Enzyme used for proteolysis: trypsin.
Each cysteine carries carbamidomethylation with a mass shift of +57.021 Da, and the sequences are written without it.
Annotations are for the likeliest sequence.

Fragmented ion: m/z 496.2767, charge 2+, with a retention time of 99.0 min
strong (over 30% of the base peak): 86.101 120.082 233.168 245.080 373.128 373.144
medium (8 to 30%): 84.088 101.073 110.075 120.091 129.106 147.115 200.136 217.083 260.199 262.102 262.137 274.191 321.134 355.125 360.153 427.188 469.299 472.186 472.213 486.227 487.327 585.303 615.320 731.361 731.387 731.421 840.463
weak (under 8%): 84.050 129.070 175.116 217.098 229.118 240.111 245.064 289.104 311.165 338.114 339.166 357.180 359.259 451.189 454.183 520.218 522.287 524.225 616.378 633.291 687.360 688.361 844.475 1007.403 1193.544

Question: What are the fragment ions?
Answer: 147.115 [y1 +K], 260.199 [y2 +I], 359.259 [y3 +V], 487.327 [y4 +Q], 616.378 [y5 +E], 731.387 [y6 +D], 844.475 [y7 +I], 633.291 [b5], 233.168 [a2], 339.166 [int. EQV-H2O], 357.180 [int. EQV], 120.082 [Imm-F]

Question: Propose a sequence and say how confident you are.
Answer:
#1 FIDEQVIK: 99%